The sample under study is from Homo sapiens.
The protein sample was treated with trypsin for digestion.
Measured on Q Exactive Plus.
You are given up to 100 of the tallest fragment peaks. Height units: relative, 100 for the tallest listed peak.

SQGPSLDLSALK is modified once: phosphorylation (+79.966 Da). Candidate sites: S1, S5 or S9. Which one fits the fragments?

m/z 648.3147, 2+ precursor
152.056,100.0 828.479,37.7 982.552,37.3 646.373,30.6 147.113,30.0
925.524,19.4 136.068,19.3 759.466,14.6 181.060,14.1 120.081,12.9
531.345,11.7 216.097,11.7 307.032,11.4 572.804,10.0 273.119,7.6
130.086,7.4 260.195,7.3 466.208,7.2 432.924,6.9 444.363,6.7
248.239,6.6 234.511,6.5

The ion evidence from b2 at 216.097 and b3 at 273.119 matches a modified S5 and not a modification on S1. Putting the modification on S5 matches y5 at 531.345, y6 at 646.373 and y7 at 759.466; putting it on S9 does not. S5 carries the modification: SQGPS(ph)LDLSALK.

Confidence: almost certain, 99%
Matched peaks:
  828.479 y8-H3PO4
  982.552 y10-H3PO4
  646.373 y6
  147.113 y1
  925.524 y9-H3PO4
  759.466 y7
  531.345 y5
  216.097 b2
  273.119 b3
  130.086 y1-NH3
  260.195 y2